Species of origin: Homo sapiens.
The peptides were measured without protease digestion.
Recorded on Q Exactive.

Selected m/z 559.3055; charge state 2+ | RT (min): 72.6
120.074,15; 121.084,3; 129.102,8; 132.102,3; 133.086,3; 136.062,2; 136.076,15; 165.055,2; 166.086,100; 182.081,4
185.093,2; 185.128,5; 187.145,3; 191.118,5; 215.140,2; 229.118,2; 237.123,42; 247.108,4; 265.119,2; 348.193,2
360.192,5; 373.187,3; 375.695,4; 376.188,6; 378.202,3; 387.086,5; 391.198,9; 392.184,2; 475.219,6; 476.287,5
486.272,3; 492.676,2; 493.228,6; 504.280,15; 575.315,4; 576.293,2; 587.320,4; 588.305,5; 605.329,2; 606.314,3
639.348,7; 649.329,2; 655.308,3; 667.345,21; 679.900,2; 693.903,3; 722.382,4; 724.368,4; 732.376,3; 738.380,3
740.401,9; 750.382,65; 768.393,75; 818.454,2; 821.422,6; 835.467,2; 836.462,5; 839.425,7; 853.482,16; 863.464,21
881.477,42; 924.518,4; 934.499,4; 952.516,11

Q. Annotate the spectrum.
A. 136.076 [immonium Y], 166.086 [y1], 185.128 [int IA], 187.145 [int TI-CO], 215.140 [int TI], 229.118 [int DI], 237.123 [y2], 247.108 [int YT-H2O], 265.119 [int YT], 360.192 [int IYT-H2O], 373.187 [b3-H2O], 375.695 [b6-H2O²⁺], 376.188 [b6-NH3²⁺], 378.202 [int IYT], 391.198 [b3], 392.184 [int DIY], 476.287 [a4], 486.272 [b4-H2O], 493.228 [int DIYT], 504.280 [b4], 639.348 [a5], 649.329 [b5-H2O], 667.345 [b5], 740.401 [a6], 750.382 [b6-H2O], 768.393 [b6], 853.482 [a7], 863.464 [b7-H2O], 881.477 [b7], 924.518 [a8], 934.499 [b8-H2O], 952.516 [b8]

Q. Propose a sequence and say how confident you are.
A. KFDIYTIAF, 99%

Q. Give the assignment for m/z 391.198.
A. Identity of m/z 391.198: b3 - the first 3 residues (KFD), charge 1+.

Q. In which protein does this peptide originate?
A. 2-methoxy-6-polyprenyl-1,4-benzoquinol methylase, mitochondrial (COQ5, Q5HYK3), residues 209 to 217.

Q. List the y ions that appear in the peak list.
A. y1 and y2.